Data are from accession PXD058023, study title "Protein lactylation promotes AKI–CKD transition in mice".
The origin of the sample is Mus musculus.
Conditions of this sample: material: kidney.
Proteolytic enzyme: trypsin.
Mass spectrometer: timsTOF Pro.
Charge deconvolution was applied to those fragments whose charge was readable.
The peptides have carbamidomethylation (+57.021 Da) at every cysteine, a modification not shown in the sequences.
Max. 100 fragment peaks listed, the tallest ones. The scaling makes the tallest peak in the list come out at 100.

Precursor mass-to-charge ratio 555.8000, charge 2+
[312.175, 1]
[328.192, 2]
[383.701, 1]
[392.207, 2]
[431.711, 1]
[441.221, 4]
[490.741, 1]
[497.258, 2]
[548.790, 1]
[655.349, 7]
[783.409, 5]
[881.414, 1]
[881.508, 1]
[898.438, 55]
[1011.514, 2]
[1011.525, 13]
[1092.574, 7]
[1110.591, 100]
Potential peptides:
- VLDQK(hib)EHR (0.90)
Modified residues: hydroxyisobutyrylation on K5; Precursor error: +2.3 ppm; Share of listed intensity explained: 93%; Cleavages seen: 6 of 7; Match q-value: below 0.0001; Organism: Mus musculus; Precursor neutral mass: 1109.585 Da; Order not shown by the fragments: H7-R8
Identified fragments: y(2) 312.175, b(3) 328.192, y(5)-NH3^2 383.701, y(5)^2 392.207, y(3) 441.221, y(7)-H2O^2 497.258, y(4) 655.349, y(5) 783.409, y(6)-NH3 881.414, y(6) 898.438, y(7) 1011.525, precursor 1110.591